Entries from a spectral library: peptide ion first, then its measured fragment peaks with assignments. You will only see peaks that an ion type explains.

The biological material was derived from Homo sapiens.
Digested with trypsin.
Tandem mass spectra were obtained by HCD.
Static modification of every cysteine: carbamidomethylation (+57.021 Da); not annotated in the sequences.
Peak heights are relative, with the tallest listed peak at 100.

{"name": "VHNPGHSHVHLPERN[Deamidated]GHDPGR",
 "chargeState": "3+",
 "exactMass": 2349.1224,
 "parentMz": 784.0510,
 "peaks": [[110.072,6,"imm. H"],[175.119,7,"y1"],[237.135,32,"b2"],[252.109,2,"int. HN"],[329.194,100,"y3"],[351.178,27,"b3"],[568.267,3,"y10^2+"],[638.302,17,"y6"],[667.326,7,"y18^3+"],[705.340,23,"y19^3+"],[742.872,3,"y13^2+"],[751.026,8,"y20^3+"],[778.046,6,"precursor-H2O^3+"],[854.917,4,"y15^2+"],[856.923,17,"b15^2+"],[923.448,2,"y16^2+"],[951.958,4,"y17^2+"],[991.480,5,"y18-H2O^2+"],[1000.485,59,"y18^2+"],[1002.474,4,"b18-H2O^2+"],[1011.477,86,"b18^2+"],[1048.501,2,"y19-H2O^2+"],[1057.507,25,"y19^2+"],[1215.615,2,"b11"]]}
Match probability: 99%